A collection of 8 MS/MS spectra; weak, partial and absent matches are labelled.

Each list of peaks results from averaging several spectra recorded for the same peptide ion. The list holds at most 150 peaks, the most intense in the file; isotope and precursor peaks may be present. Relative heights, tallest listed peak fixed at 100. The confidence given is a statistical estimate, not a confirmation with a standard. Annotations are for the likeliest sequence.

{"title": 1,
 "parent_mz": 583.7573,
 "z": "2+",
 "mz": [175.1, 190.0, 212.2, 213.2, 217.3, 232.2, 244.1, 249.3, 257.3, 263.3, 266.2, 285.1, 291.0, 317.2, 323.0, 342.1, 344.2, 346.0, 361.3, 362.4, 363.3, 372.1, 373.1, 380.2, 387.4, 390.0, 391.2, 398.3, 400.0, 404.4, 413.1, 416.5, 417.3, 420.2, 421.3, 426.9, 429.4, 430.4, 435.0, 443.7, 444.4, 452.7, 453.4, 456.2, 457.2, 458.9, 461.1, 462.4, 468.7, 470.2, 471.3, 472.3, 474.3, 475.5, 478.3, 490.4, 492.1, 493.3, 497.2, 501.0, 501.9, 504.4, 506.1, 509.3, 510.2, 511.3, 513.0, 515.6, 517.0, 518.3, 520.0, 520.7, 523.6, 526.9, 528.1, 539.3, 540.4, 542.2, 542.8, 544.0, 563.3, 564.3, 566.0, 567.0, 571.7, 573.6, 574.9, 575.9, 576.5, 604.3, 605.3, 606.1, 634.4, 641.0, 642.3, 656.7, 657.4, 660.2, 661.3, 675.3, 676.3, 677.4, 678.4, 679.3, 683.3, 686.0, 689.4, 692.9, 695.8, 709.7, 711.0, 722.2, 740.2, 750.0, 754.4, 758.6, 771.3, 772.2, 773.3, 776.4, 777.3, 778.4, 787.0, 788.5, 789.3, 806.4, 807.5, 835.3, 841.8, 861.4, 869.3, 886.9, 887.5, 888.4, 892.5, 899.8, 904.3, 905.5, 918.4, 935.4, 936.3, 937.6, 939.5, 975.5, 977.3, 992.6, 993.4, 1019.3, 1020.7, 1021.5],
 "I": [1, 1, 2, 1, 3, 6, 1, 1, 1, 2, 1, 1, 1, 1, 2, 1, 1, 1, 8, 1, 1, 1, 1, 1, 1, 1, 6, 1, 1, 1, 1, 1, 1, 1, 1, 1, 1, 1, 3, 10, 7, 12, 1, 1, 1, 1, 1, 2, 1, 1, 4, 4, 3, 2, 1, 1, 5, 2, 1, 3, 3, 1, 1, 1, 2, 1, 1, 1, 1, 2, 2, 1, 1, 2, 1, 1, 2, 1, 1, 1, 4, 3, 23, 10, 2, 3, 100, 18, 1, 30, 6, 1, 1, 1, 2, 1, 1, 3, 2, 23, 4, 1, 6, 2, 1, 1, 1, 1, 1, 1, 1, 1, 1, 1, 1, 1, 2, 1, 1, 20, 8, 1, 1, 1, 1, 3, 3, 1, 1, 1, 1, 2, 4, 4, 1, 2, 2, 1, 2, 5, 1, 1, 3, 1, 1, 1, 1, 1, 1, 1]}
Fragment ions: 574.9: p-H2O^2+, 604.3: y5, 675.3: y6, 776.4: y7, 452.7: y8^2+, 443.7: y8-H2O^2+, 777.3: y7 isotope, 361.3: y3, 232.2: y2, 605.3: y5 isotope, 678.4: b6, 391.2: b3, 492.1: b4, 935.4: b8, 676.3: y6 isotope, 472.3: y4-NH3, 471.3: y4-H2O, 563.3: b5, 474.3: b4-H2O, 806.4: b7, 660.2: b6-H2O, 493.3: b4 isotope, 918.4: b8-NH3, 679.3: b6 isotope, 362.4: y3 isotope, 936.3: b8 isotope
ID: FDQTADQEGR - very high
Calculated mass: 1165.5000 Da
Organism: Plasmodium falciparum

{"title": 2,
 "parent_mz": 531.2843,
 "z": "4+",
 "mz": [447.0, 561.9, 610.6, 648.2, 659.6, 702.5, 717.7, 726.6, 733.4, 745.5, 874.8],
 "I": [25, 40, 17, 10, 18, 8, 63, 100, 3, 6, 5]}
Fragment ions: 726.6: y12^2+, 561.9: y9^2+, 447.0: y11^3+, 659.6: y17-H2O^3+, 610.6: y10-NH3^2+
ID: KIDNSLNTNIHQYHIVGR - low

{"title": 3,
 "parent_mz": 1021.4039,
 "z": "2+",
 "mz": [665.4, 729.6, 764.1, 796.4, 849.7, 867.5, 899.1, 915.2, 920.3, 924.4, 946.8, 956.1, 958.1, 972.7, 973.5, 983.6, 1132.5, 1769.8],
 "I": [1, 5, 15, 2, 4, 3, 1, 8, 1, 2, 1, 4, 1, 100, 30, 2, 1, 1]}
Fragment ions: 972.7: p-H3PO4^2+, 764.1: y13-H3PO4^2+, 915.2: y16-H3PO4^2+, 867.5: y7, 796.4: y6, 665.4: y5, 1769.8: b16-H3PO4
ID: DMGNPS[+79.9663]NNQHAMNNVYR - high
Calculated mass: 2040.7932 Da

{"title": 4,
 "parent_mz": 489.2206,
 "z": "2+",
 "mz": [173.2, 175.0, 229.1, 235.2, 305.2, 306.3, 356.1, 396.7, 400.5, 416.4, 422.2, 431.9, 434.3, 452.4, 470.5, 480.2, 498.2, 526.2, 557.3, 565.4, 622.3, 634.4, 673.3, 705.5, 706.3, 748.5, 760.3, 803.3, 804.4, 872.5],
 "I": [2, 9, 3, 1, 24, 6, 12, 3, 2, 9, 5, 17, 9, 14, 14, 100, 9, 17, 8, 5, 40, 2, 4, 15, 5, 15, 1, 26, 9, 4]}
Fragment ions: 480.2: p-H2O^2+, 622.3: y6, 803.3: y7, 305.2: y3, 526.2: b5, 705.5: y7-H3PO4, 452.4: y4, 356.1: b3, 498.2: a5, 434.3: y4-H2O, 804.4: y7 isotope, 175.0: b2, 706.3: y7-H3PO4 isotope, 565.4: y5, 872.5: y8-H2O, 673.3: b6, 396.7: y8-H3PO4^2+
ID: SST[+79.9663]GIFGTK - high / SS[+79.9663]TGIFGTK - very low
Calculated mass: 976.4267 Da

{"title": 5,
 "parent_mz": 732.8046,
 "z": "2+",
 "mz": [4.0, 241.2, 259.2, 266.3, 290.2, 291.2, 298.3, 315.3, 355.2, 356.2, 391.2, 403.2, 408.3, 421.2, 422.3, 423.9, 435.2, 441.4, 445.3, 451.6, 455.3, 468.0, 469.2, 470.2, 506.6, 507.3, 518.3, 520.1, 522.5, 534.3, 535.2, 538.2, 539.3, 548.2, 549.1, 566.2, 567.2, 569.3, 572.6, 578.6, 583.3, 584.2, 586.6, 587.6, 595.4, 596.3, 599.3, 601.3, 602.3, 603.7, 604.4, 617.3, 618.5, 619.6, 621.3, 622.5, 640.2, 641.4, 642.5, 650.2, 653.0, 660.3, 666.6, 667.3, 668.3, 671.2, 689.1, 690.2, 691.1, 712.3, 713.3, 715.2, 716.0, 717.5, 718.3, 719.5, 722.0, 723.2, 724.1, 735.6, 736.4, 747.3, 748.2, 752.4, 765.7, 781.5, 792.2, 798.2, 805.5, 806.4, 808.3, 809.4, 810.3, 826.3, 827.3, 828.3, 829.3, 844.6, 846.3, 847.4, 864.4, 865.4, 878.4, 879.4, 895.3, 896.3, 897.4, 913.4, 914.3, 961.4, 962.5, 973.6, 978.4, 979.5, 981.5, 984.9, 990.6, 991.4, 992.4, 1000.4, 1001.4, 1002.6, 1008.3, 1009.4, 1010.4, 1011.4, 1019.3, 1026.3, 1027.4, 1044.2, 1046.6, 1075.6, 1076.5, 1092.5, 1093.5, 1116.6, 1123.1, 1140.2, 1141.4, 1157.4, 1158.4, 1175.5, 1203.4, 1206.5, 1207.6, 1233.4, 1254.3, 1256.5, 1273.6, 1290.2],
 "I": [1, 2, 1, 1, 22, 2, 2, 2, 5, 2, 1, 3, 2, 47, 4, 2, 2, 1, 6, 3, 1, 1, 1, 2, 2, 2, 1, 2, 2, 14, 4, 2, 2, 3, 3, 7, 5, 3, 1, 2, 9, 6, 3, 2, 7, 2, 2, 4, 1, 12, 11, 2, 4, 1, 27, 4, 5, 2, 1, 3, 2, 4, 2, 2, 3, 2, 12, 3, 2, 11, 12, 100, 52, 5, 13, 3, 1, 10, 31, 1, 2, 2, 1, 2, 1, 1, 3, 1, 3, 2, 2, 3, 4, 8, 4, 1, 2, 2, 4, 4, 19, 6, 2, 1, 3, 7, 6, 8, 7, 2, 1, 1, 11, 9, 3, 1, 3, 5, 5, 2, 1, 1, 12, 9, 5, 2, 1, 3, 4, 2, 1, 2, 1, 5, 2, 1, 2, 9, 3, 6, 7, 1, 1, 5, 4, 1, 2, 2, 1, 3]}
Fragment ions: 421.2: y3, 724.1: p-H2O^2+, 621.3: y5, 290.2: y2, 864.4: y7, 534.3: y4, 718.3: y6-NH3, 603.7: y10^2+, 713.3: b6-NH3, 978.4: y8, 712.3: b6-H2O, 583.3: b5-H2O, 979.5: y8 isotope, 913.4: b8-H2O, 826.3: b7-H2O, 1158.4: b10-NH3, 865.4: y7 isotope, 1092.5: y9, 1206.5: y10, 355.2: b3-H2O, 846.3: y7-H2O, 1027.4: b9-NH3, 601.3: b5, 622.5: y5 isotope, 422.3: y3 isotope, 1207.6: y10 isotope, 535.2: y4 isotope, 403.2: y3-H2O, 1026.3: b9-H2O, 668.3: y11^2+, 719.5: y6-NH3 isotope, 1075.6: y9-NH3, 961.4: y8-NH3, 1093.5: y9 isotope, 1076.5: y9-NH3 isotope, 602.3: b5 isotope, 962.5: y8-NH3 isotope
ID: EENNNENSLMDR - very high
Calculated mass: 1463.5947 Da

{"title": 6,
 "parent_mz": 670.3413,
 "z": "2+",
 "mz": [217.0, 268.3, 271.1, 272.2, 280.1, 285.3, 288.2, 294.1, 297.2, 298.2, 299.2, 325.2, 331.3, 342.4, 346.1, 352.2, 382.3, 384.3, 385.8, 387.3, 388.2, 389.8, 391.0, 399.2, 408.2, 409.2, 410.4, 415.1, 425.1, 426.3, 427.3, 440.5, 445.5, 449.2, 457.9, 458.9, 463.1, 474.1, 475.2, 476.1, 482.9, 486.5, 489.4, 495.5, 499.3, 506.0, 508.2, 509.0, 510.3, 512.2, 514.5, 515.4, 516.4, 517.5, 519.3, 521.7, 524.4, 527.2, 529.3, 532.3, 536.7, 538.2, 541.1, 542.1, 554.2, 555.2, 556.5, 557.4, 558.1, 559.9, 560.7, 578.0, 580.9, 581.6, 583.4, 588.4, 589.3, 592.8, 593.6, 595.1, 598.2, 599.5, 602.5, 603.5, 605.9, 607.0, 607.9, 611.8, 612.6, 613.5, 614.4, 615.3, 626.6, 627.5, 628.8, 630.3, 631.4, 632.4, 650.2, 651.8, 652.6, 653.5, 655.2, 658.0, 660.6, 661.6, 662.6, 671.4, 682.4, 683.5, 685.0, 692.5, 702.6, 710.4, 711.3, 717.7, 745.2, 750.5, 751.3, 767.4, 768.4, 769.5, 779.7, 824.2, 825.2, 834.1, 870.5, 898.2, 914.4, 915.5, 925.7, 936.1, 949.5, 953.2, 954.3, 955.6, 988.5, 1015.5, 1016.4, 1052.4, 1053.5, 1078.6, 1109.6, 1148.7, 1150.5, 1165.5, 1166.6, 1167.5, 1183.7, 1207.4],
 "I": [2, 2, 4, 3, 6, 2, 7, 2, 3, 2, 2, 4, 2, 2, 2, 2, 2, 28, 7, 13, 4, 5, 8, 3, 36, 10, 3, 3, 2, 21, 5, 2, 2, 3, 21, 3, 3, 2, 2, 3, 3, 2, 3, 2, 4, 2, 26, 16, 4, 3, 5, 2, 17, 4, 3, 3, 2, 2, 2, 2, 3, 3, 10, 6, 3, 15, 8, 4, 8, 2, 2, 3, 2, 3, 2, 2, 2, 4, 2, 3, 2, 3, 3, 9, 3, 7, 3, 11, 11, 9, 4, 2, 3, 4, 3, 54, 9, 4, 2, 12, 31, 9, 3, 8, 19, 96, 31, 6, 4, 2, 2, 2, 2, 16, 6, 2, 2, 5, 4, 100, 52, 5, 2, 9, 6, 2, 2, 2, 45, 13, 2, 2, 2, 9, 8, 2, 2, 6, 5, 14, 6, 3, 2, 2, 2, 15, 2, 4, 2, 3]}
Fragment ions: 767.4: y6, 661.6: p-H2O^2+, 630.3: y5, 768.4: y6 isotope, 914.4: y7, 408.2: b4-H2O, 384.3: y6^2+, 508.2: y8^2+, 426.3: b4, 457.9: y7^2+, 516.4: y4, 710.4: b6, 555.2: b5-H2O, 1165.5: b10, 1052.4: b9, 387.3: y3, 915.5: y7 isotope, 953.2: b8, 824.2: b7, 631.4: y5 isotope, 558.1: y9^2+, 288.2: y2, 1015.5: y8, 1053.5: b9 isotope, 825.2: b7 isotope, 711.3: b6 isotope, 427.3: b4 isotope, 388.2: y3 isotope, 325.2: b3, 517.5: y4 isotope, 297.2: a3, 1166.6: b10 isotope
ID: Q[-17.0265]NVTFHNEVLR - very high
Calculated mass: 1338.6680 Da

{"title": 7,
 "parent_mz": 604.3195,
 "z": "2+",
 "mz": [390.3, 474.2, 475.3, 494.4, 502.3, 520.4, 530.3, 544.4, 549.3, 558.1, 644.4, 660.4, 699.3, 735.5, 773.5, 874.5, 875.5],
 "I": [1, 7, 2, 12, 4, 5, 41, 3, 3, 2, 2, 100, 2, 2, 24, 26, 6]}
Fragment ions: 660.4: y6, 530.3: b5-H2O, 874.5: y8, 773.5: y7, 494.4: y9^2+, 875.5: y8 isotope, 520.4: a5, 644.4: b7-H2O
ID: GYLTIGGIEER - high
Calculated mass: 1206.6245 Da
Organism: Plasmodium falciparum

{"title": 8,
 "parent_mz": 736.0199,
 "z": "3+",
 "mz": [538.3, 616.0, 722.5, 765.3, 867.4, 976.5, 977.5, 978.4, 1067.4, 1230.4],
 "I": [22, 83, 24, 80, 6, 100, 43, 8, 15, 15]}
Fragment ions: 976.5: y8, 616.0: b10^2+, 765.3: b6 or y6, 977.5: y8 isotope, 538.3: y4, 1230.4: b10, 1067.4: b9
ID: DFQNFITSNYPNNIYDLK - low

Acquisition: Sample: Plasmodium falciparum. The data were collected using CID fragmentation. Fragment tolerance: 0.5 m/z.